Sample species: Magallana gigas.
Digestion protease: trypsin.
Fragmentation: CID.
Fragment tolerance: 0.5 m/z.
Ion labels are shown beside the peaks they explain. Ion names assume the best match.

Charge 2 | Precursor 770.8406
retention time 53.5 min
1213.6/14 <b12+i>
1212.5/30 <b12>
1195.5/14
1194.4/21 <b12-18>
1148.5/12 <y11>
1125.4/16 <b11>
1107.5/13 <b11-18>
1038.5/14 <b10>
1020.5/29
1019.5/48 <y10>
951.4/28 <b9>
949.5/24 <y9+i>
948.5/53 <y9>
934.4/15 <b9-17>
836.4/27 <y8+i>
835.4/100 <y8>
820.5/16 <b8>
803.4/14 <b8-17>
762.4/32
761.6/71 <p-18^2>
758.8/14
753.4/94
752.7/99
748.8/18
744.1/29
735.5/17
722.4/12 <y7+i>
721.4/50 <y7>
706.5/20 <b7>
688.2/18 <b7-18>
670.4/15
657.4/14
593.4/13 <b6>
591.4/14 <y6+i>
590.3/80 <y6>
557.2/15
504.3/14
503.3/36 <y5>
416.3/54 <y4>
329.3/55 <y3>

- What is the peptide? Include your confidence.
  MSSSEALNMSSSPGR
Estimated probability: 99%

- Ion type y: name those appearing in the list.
  y3, y4, y5, y6, y7, y8, y9, y10 and y11.